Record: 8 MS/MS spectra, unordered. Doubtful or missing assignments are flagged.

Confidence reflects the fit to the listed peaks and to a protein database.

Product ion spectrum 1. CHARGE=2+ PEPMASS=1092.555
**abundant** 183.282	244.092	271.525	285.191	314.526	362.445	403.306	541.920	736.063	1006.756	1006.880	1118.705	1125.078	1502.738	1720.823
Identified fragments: {"1502.738": "y(13)", "244.092": "b(2)"}
Possible identities:
- DQNPLLLDFIDFSFSNGIK at M+1 (0.40)

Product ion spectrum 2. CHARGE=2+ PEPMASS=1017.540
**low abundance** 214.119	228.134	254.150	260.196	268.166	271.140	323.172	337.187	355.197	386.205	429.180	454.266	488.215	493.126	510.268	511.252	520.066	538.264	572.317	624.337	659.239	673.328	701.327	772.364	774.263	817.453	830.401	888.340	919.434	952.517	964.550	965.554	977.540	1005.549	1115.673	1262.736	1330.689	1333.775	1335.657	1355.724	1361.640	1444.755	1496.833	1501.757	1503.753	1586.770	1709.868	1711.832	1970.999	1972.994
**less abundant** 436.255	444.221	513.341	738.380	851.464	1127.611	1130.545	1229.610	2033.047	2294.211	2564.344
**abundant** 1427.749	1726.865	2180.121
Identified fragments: {"260.196": "y(2)", "513.341": "y(5)", "1115.673": "y(11)", "1262.736": "y(12)", "1333.775": "y(13)", "1496.833": "y(14)", "817.453": "y(15)^2", "538.264": "b(5)", "701.327": "b(6)", "772.364": "b(7)", "919.434": "b(8)", "1335.657": "b(12)", "1503.753": "b(14)-H2O", "510.268": "a(5)", "673.328": "a(6)"}
Possible identities:
- SEIAHYAFTTLTSVPGVLK (0.90)
Explained intensity: 14%
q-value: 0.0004

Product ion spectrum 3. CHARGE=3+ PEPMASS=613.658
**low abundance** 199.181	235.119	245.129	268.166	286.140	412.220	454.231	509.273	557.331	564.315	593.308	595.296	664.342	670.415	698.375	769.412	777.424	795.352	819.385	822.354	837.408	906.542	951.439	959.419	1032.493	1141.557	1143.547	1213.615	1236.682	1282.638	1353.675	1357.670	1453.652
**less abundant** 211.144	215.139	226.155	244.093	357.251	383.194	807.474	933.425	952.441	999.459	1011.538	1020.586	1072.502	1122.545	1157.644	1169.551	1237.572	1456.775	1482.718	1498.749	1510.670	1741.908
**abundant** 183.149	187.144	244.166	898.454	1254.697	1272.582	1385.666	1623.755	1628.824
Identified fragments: {"244.166": "y(2)", "357.251": "y(3)", "557.331": "y(5)", "670.415": "y(6)", "807.474": "y(7)", "906.542": "y(8)", "1020.586": "y(9)", "1157.644": "y(10)", "1254.697": "y(11)", "1456.775": "y(13)", "1628.824": "y(15)", "1741.908": "y(16)", "211.144": "b(2)", "268.166": "b(3)", "383.194": "b(4)", "454.231": "b(5)", "819.385": "b(8)", "933.425": "b(9)", "1032.493": "b(10)", "1169.551": "b(11)", "1282.638": "b(12)", "1353.675": "b(13)", "1482.718": "b(14)", "226.155": "y(2)-H2O", "1236.682": "y(11)-H2O", "183.149": "a(2)", "1141.557": "a(11)", "235.119": "internal PH", "244.093": "internal GDA", "286.140": "internal LGD", "698.375": "internal PHNVHL"}
Possible identities:
- PLGDAMPHNVHLAELPK (0.99)
Explained intensity: 58%
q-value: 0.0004

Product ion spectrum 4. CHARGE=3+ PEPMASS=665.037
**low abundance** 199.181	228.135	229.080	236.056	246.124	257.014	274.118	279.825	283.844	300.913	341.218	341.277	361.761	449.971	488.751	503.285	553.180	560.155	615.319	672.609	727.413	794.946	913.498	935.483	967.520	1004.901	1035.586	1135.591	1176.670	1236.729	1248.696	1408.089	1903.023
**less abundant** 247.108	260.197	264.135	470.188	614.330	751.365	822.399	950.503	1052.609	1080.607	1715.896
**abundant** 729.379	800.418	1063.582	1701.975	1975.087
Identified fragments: -
Possible identities: no confident match

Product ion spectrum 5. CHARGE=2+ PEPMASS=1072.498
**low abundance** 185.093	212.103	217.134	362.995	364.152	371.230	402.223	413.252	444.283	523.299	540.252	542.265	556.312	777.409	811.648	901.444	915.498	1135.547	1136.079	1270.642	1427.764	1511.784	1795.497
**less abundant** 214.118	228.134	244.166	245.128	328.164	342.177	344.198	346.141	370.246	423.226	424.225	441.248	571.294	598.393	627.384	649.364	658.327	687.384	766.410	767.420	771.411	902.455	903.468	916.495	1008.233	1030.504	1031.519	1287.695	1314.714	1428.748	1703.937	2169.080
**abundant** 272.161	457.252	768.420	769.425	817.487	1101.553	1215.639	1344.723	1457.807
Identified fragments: {"457.252": "y(4)", "571.294": "y(5)", "658.327": "y(6)", "771.411": "y(7)", "902.455": "y(8)", "1030.504": "y(9)", "1101.553": "y(10)", "1427.764": "y(13)", "542.265": "y(10)-H2O^2"}
Possible identities:
- YSDAMM[+15.9949]NVLAQMISNPNAR at M+2 (0.60)
- YSDAM[+15.9949]MNVLAQMISNPNAR at M+2 (0.30)

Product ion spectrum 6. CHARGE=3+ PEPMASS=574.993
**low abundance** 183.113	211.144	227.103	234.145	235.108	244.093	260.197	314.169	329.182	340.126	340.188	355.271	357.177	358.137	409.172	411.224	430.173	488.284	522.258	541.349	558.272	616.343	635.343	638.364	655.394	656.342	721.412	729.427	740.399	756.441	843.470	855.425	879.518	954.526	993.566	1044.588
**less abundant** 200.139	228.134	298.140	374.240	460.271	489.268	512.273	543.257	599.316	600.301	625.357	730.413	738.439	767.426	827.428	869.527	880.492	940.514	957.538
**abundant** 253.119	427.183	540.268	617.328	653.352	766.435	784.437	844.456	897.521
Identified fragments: {"260.197": "y(2)", "374.240": "y(3)", "489.268": "y(4)", "617.328": "y(5)", "730.413": "y(6)", "844.456": "y(7)", "957.538": "y(8)", "211.144": "b(2)", "340.188": "b(3)", "411.224": "b(4)", "540.268": "b(5)", "653.352": "b(6)", "766.435": "b(7)", "879.518": "b(8)", "993.566": "b(9)", "600.301": "y(5)-NH3", "827.428": "y(7)-NH3", "940.514": "y(8)-NH3", "522.258": "b(5)-H2O", "635.343": "b(6)-H2O", "512.273": "a(5)", "625.357": "a(6)", "738.439": "a(7)", "200.139": "internal LN-CO", "227.103": "internal PE", "228.134": "internal LN", "244.093": "internal QN[+0.9840]", "298.140": "internal PEA", "357.177": "internal IQN[+0.9840]", "358.137": "internal QN[+0.9840]N", "427.183": "internal PEAE"}
Possible identities:
- IPEAEILLNIQN[+0.9840]NIK (0.85)
- IPEAEILLNIQNN[+0.9840]IK (0.10)
Explained intensity: 63%
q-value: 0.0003

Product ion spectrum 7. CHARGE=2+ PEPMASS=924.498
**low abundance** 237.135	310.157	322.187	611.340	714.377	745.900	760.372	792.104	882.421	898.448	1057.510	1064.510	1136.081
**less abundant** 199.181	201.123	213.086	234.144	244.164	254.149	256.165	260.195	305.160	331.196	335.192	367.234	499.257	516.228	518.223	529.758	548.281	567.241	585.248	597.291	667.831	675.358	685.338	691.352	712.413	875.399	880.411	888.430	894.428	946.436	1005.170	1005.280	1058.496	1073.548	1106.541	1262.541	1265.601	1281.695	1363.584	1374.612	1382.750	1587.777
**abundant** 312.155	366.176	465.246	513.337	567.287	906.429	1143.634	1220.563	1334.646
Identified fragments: {"260.195": "y(2)", "513.337": "y(5)", "1143.634": "y(10)", "366.176": "b(3)", "465.246": "b(4)", "1057.510": "b(9)", "1220.563": "b(10)", "548.281": "b(5)-H2O", "685.338": "b(6)-H2O", "201.123": "a(2)", "254.149": "internal PGV", "367.234": "internal IPGV", "518.223": "internal PEQY"}
Possible identities:
- VEHVTHPEQYIPGVLK at M+2 (0.75)

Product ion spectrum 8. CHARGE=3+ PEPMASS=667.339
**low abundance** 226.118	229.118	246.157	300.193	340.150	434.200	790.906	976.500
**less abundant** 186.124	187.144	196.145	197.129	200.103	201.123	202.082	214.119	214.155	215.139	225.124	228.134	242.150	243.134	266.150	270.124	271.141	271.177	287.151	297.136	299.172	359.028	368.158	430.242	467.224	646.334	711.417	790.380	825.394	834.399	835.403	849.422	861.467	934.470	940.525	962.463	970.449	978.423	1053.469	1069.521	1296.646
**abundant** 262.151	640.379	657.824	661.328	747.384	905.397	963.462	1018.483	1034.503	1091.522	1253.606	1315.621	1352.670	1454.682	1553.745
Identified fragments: {"262.151": "y(2)", "430.242": "y(4)", "640.379": "y(6)", "711.417": "y(7)", "940.525": "y(9)", "849.422": "y(16)-NH3^2", "661.328": "p-NH3^3"}
Possible identities:
- GNIM[+15.9949]LQEN[+0.9840]AATQAPLAPSR at M+1 (0.20)
- GNIM[+15.9949]LQENAATQAPLAPSR at M+2 (0.15)
- GN[+0.9840]IM[+15.9949]LQENAATQAPLAPSR at M+1 (0.05)

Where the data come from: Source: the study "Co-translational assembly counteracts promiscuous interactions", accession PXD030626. Species sampled: Saccharomyces cerevisiae. Strep-Tactin affinity pull-down eluates reduced (TCEP), alkylated (IAA), S-trap tryptic digestion, OASIS desalting; nano-LC C18 (50 cm) 90 min gradient, data-dependent HCD on Orbitrap Fusion Lumos. The proteins were cleaved with trypsin. Spectrometer: Orbitrap Fusion Lumos. Charge deconvolution was applied to those fragments whose charge was readable.